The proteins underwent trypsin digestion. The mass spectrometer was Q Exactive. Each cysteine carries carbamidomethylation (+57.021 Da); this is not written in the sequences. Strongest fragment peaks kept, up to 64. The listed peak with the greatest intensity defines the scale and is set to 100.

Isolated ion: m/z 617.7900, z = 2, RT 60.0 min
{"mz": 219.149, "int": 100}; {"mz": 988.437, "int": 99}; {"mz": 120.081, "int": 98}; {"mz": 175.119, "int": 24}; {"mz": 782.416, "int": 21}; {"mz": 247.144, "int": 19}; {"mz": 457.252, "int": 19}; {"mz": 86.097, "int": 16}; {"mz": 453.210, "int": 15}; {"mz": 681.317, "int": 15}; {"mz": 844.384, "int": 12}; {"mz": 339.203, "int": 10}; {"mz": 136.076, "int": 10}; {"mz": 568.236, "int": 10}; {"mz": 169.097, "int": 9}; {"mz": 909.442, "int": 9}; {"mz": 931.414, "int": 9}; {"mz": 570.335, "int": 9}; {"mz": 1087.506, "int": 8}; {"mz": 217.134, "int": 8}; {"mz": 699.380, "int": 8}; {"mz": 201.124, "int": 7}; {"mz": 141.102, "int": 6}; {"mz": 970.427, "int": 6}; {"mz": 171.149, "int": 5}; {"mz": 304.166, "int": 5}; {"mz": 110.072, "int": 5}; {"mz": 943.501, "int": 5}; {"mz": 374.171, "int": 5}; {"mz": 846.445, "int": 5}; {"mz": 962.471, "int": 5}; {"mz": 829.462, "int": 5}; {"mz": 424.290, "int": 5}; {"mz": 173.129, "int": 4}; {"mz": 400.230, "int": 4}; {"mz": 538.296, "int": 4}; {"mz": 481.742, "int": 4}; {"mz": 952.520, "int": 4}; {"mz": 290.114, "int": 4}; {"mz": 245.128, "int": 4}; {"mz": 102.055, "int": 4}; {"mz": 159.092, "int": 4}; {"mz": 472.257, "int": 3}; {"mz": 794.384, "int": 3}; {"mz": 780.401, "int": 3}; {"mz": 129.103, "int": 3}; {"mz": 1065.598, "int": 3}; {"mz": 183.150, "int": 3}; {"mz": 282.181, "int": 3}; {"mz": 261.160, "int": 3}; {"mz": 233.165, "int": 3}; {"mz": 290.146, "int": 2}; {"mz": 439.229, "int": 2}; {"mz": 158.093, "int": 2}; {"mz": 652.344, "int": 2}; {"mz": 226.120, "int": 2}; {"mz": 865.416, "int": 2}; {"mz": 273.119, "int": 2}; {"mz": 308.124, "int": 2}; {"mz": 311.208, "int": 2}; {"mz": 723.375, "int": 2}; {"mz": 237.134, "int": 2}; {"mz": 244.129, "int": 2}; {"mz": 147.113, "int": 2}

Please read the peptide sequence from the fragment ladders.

The precursor's neutral mass is 1233.565 Da, given m/z 617.7900 and charge 2+.

Reading the y ions from the C-terminus, with water plus a proton (19.018) as the start:
y1 175.119: +156.101 = R
y2 290.146: +115.027 = D
y3 453.210: +163.064 = Y
y4 568.236: +115.026 = D
y5 681.317: +113.081 = L/I
y6 844.384: +163.067 = Y
y7 931.414: +87.030 = S
y8 988.437: +57.023 = G
y9 1087.506: +99.069 = V
Subtracting the last y ion from MH+: 147.07 = F

b ions read from the N-terminal end; the starting point is a proton (1.007):
b2 247.144: +246.137 = a gap that fits F + V (order open)
b3 304.166: +57.022 = G

The peptide FVGSYLDYDR is the match, with a theoretical mass of 1233.567 Da. The mass differences alone cannot distinguish L from I.

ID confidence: 99%
Marked peaks: y1 +R 175.12; y2 +D 290.15; y3 +Y 453.21; y4 +D 568.24; y5 +L 681.32; y6 +Y 844.38; y7 +S 931.41; y8 +G 988.44; y9 +V 1087.51; b2 +FV 247.14; b3 +G 304.17; y1-NH3 158.09; y2-NH3 273.12; y8-H2O 970.43; a2 219.15; internal-VGS-H2O 226.12; internal-VGS 244.13; internal-GSY-H2O 290.11; internal-GSY 308.12; imm(L/I) 86.10; imm(F) 120.08; imm(Y) 136.08